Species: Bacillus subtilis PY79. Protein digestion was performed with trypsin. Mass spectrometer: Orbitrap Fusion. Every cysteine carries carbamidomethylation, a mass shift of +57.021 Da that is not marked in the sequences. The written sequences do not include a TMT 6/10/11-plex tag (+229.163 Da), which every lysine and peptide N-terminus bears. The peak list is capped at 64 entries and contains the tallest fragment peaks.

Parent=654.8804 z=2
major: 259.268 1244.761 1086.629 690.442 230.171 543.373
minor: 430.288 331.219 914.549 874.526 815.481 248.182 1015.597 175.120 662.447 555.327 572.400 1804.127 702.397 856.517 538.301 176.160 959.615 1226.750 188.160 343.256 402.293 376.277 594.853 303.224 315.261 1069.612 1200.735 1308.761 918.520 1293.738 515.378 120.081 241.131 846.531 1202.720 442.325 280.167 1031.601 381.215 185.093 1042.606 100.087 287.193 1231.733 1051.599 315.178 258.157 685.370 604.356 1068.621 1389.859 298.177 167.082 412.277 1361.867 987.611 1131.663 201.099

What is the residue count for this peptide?
The peptide has 9 residues.

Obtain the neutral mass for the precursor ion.
1307.746 Da. Working: subtract the proton mass 1.00728 from the m/z, then multiply by 2.

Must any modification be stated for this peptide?
Yes, the peptide bears oxidation on M8.

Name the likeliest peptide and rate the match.
1. TVLFPSIM(ox)R 99%

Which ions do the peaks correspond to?
120.081 (immonium F), 175.120 (y1), 230.171 (whole tag), 258.157 (y2-64), 280.167 (int PSI-18), 298.177 (int PSI), 303.224 (a1), 331.219 (b1), 402.293 (a2), 412.277 (b2-18), 430.288 (b2), 515.378 (a3), 543.373 (b3), 555.327 (y5-64), 662.447 (a4), 690.442 (b4), 702.397 (y6-64), 815.481 (y7-64), 846.531 (a6), 856.517 (b6-18), 874.526 (b6), 914.549 (y8-64), 959.615 (a7), 987.611 (b7), 1308.761 (parent)

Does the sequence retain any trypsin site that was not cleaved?
No missed sites.

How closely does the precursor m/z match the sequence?
The m/z should be 654.8810 in theory, so the error is -0.9 ppm.